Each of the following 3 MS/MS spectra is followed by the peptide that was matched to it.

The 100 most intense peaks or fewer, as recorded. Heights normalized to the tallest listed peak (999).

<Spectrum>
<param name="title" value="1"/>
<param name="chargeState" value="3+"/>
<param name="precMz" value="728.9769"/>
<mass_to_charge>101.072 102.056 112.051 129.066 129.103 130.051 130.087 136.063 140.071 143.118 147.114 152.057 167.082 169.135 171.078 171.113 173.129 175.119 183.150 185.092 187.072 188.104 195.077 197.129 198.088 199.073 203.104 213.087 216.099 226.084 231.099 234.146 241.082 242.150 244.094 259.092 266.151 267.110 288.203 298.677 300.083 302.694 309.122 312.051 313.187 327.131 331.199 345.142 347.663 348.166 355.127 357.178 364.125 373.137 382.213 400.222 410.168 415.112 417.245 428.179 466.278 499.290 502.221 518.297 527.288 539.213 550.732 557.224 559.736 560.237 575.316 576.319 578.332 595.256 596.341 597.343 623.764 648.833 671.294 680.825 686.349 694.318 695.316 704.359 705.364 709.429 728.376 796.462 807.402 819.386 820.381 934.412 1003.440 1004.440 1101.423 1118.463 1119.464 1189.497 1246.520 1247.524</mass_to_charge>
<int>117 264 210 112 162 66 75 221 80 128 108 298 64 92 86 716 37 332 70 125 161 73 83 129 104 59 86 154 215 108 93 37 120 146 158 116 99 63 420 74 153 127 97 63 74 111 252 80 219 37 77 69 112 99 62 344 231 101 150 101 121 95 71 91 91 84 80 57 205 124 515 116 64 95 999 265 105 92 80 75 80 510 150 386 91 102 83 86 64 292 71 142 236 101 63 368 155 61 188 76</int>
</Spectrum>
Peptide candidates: {"ETNTEGGEEENTSIPVS(+79.97)PSK": "99%"}
Intensity explained: 33%
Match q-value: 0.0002
Marked peaks: y1 = 147.114, y2 = 234.146, y3 = 331.199, y6 = 694.318, y6²⁺ = 347.663, y7 = 807.402, b2 = 231.099, b3 = 345.142, y1-H2O = 129.103, y1-NH3 = 130.087, y3-H2O = 313.187, y4-H3PO4 = 400.222, y5-H3PO4 = 499.290, y6-H3PO4 = 596.341, y6-H3PO4²⁺ = 298.677, y7-H3PO4 = 709.429, y8-H3PO4 = 796.462, b2-H2O = 213.087, b3-H2O = 327.131, b4-H2O = 428.179, b5-H2O = 557.224, a1 = 102.056, a2 = 203.104, internal-EGG-H2O = 226.084, internal-EGG = 244.094, internal-EEN-H2O = 355.127, internal-EEN = 373.137, y6²⁺+i = 348.166, y6-H3PO4+i = 597.343, y6+i = 695.316

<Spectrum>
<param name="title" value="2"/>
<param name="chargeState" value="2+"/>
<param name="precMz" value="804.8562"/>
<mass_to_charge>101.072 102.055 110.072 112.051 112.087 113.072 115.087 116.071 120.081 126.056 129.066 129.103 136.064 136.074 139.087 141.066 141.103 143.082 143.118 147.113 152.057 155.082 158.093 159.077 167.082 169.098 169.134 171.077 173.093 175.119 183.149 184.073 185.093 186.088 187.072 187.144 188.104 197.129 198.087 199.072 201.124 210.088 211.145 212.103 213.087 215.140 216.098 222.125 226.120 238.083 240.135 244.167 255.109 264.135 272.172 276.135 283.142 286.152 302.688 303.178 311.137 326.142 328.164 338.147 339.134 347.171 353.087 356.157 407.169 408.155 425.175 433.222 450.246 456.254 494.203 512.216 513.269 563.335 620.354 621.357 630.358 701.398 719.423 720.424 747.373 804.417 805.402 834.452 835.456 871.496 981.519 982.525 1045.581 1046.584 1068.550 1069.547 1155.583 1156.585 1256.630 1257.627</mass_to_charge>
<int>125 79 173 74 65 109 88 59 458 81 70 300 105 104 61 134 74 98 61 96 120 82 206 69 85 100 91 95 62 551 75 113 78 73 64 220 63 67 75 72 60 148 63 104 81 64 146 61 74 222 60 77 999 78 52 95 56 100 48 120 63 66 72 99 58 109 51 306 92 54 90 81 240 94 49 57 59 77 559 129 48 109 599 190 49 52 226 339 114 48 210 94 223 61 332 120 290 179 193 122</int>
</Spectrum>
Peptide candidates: {"S(+79.97)ANTSSFDVGLFQR": "98%"}
Intensity explained: 55%
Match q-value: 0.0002
Marked peaks: y1 = 175.119, y2 = 303.178, y3 = 450.246, y4 = 563.335, y5 = 620.354, y6 = 719.423, y7 = 834.452, y8 = 981.519, y9 = 1068.550, y10 = 1155.583, y11 = 1256.630, b3 = 353.087, y1-NH3 = 158.093, y2-NH3 = 286.152, y3-NH3 = 433.222, b2-H3PO4 = 141.066, b3-H3PO4 = 255.109, b4-H3PO4 = 356.157, internal-AN = 186.088, internal-NT-CO = 188.104, internal-NT-H2O = 198.087, internal-NT = 216.098, internal-FQ = 276.135, immonium Q = 101.072, immonium R-NH3 = 112.087, immonium F = 120.081, y5+i = 621.357, y6+i = 720.424, y7+i = 835.456, y8+i = 982.525, y9+i = 1069.547, y10+i = 1156.585, y11+i = 1257.627

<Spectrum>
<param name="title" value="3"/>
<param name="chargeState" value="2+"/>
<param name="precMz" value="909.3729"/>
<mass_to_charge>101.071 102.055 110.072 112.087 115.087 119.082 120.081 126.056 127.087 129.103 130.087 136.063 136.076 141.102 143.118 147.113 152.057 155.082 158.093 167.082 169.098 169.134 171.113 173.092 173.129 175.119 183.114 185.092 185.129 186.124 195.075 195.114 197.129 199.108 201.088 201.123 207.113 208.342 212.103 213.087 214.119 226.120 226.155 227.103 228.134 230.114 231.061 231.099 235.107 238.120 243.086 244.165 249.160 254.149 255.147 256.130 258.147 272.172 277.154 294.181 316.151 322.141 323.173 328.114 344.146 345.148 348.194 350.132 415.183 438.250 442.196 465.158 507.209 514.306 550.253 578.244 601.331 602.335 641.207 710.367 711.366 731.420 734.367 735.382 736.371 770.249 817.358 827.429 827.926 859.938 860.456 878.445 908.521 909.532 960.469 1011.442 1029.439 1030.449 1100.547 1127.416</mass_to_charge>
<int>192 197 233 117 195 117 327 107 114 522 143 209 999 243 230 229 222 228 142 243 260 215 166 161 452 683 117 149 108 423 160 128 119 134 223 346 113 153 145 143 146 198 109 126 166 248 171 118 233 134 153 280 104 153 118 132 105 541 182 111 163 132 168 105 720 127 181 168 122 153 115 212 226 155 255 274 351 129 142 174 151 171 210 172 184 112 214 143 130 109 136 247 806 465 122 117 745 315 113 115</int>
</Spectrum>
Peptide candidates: {"DDIYAIPDDS(+79.97)EDELK": "99%"}
Intensity explained: 26%
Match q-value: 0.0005
Marked peaks: y1 = 147.113, y9 = 1127.416, b2 = 231.061, b3 = 344.146, b4 = 507.209, b5 = 578.244, y1-H2O = 129.103, y1-NH3 = 130.087, y7-H3PO4 = 817.358, y9-H3PO4 = 1029.439, a3 = 316.151, a5 = 550.253, internal-PDD = 328.114, internal-IYA = 348.194, immonium E = 102.055, immonium Y = 136.076, b3+i = 345.148, y9-H3PO4+i = 1030.449

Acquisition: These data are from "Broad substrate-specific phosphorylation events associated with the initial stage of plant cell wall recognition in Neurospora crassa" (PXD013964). Species sampled: Neurospora crassa. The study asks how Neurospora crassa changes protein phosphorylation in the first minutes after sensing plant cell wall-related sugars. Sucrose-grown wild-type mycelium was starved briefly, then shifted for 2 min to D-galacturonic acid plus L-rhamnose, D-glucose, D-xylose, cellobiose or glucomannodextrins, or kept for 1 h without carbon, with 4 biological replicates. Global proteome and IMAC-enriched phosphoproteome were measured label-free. The protein sample was treated with trypsin for digestion. Instrument = Q Exactive.